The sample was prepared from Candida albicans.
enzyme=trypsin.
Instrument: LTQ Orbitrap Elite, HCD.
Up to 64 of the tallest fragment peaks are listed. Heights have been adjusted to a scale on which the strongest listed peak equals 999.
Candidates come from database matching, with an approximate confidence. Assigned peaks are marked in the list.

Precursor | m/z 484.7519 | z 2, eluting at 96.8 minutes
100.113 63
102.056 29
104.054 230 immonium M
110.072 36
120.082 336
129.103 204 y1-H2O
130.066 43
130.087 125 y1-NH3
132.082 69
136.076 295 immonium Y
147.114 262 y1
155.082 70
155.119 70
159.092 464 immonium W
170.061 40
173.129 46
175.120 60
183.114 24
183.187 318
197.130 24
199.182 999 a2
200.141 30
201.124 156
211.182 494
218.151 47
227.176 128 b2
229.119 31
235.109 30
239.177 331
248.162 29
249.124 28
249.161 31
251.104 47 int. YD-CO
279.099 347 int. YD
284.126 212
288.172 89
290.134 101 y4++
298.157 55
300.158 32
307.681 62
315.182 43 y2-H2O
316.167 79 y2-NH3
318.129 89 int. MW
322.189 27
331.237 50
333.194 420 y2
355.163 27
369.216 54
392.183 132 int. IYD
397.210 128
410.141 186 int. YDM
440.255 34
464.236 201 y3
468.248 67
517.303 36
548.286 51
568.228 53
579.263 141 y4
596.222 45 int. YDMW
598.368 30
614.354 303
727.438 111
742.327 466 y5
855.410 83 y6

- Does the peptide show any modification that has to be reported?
  Negative.

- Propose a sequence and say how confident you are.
  LIYDMWK, probability 99%

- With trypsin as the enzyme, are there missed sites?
  Zero missed sites.

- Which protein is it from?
  HotDog ACOT-type domain-containing protein (CAALFM_C404160WA, Q5A5V8), residues 289 to 295.

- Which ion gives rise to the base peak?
  At m/z 199.182: a2, corresponding to the first 2 residues (LI), charge 1+, minus CO.